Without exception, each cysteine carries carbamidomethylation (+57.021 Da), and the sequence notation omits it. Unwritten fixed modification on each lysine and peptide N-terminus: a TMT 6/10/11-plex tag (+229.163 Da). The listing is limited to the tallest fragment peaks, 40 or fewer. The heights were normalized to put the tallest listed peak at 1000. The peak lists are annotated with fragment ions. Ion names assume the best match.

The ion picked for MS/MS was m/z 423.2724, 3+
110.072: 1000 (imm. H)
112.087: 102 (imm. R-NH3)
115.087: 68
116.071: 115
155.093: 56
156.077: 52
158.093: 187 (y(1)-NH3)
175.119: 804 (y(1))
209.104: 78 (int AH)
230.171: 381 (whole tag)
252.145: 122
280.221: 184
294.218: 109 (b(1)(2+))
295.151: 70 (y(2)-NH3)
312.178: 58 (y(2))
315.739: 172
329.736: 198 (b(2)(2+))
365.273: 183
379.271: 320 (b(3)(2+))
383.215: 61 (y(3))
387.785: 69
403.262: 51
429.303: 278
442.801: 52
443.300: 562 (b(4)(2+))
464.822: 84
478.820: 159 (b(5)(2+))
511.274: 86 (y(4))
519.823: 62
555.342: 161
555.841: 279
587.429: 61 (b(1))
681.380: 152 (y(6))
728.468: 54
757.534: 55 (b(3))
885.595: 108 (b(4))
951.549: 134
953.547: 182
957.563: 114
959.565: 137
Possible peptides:
1. KAVQAHR (secure, 99%)
Modified residues: only the fixed ones
Precursor error: +2.2 ppm
Backbone bonds with an ion: 6 of 6
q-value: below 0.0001
Protein match: Carnitine O-acetyltransferase (Crat, P47934)
Species: Mus musculus
Measured neutral mass: 1266.795 Da

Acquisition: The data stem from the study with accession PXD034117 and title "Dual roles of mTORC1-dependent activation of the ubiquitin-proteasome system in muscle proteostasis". Taxonomy: Mus musculus. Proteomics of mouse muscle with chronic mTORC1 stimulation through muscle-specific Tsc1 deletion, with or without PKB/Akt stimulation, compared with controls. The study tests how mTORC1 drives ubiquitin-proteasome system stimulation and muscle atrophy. Sample details: material: skeletal muscle. The protein sample was treated with trypsin for digestion. The data come from Q Exactive HF.